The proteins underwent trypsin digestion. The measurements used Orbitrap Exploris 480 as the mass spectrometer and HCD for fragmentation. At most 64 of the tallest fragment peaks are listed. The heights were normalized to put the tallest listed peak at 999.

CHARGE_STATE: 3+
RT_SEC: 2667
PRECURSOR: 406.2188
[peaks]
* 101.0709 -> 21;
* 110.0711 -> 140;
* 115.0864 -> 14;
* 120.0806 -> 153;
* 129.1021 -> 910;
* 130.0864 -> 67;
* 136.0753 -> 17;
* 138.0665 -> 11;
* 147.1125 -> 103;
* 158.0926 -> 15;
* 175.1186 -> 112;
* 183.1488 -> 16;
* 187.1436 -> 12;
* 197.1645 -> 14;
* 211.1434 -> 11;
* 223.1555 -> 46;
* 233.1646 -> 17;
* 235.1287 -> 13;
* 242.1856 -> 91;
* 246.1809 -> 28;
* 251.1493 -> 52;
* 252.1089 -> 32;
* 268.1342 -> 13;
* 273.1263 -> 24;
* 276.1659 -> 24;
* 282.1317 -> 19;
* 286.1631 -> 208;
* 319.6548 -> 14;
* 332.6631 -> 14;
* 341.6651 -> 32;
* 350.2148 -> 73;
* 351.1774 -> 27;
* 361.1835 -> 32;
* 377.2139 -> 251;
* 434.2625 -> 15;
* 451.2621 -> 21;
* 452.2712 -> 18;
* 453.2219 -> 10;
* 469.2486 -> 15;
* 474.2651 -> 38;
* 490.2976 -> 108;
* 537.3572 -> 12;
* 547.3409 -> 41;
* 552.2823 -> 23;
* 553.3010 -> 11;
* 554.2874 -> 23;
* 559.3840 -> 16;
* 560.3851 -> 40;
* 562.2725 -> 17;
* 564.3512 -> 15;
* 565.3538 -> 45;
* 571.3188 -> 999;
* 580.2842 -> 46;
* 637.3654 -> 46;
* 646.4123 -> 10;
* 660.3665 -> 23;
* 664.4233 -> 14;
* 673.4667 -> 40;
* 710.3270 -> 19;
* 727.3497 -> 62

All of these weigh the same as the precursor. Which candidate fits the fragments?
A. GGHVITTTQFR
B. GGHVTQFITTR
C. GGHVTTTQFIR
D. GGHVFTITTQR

B - GGHVTQFITTR. For the b and y ions, the match counts are 3 for A, 9 for B, 3 for C and 3 for D.

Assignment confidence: very strong, 99%
Assignments: y1 at 175.1186; y2 at 276.1659; y3 at 377.2139; y4 at 490.2976; y5 at 637.3654; b3 at 252.1089; b4 at 351.1774; b6 at 580.2842; b7 at 727.3497; y1-NH3 at 158.0926; y8-H2O 2+ at 474.2651; b6-H2O at 562.2725; b6-NH3 2+ at 282.1317; b7-NH3 at 710.3270; Imm-Q at 101.0709; Imm-H at 110.0711; Imm-F at 120.0806